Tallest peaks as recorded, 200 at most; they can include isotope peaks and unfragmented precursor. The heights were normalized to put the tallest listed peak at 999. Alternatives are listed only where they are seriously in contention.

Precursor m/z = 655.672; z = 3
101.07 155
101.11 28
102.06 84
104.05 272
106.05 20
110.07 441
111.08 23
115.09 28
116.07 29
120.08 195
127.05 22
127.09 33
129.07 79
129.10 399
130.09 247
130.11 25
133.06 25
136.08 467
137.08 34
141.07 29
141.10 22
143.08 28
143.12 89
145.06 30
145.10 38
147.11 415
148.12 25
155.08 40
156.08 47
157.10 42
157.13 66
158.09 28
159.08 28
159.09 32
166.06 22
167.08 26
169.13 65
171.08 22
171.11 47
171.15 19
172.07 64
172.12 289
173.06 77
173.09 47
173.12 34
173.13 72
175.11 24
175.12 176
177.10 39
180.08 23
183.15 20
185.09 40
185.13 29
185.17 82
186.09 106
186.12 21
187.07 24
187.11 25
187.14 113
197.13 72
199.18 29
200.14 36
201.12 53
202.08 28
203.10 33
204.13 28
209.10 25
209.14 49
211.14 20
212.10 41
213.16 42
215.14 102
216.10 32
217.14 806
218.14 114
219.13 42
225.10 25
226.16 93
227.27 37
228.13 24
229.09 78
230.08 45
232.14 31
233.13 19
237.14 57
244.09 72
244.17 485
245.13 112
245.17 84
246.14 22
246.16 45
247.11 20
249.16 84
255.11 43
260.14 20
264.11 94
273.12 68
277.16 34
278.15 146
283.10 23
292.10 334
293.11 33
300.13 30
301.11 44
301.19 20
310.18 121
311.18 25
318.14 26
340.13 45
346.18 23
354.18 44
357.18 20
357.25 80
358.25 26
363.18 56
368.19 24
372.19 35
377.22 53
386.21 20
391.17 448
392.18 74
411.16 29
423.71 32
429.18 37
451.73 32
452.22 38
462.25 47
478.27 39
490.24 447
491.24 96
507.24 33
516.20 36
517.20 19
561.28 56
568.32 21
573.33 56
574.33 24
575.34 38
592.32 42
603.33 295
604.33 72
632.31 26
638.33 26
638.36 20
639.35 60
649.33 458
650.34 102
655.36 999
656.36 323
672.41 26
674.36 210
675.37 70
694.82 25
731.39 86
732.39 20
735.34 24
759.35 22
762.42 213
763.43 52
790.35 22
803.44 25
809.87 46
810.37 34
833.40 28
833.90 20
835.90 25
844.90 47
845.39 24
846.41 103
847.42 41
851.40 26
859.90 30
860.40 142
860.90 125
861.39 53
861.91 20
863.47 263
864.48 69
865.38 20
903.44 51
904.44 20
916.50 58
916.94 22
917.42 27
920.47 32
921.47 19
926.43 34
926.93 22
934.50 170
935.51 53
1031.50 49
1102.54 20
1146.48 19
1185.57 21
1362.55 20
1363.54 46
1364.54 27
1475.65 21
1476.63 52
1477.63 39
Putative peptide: unidentified
Neutral mass: 1963.994 Da

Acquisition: The digesting enzyme was trypsin. The spectra were recorded with HCD fragmentation.